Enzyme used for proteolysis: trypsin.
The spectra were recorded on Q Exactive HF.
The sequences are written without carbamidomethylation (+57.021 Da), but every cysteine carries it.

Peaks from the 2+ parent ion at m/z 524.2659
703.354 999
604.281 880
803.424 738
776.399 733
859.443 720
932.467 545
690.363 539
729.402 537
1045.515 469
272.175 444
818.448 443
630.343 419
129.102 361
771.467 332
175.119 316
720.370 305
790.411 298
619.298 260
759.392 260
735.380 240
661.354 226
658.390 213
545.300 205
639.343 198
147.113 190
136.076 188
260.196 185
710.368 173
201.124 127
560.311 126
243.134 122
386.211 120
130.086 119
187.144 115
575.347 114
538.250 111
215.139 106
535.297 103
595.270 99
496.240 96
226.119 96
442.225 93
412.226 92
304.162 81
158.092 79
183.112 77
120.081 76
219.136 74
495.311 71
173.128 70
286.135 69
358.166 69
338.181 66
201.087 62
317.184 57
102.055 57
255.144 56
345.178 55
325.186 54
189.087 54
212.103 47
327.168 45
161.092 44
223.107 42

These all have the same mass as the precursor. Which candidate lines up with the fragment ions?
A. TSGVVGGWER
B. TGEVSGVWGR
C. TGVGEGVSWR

A = TSGVVGGWER. Totals of matched b and y ions: 7 for A, 2 for B and 1 for C.

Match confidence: 99%
What each peak is: 102.055 (E immonium); 158.092 (y1-17); 161.092 (a2); 175.119 (y1); 189.087 (b2); 304.162 (y2); 317.184 (a4); 327.168 (b4-18); 345.178 (b4); 604.281 (y5); 703.354 (y6); 859.443 (y8)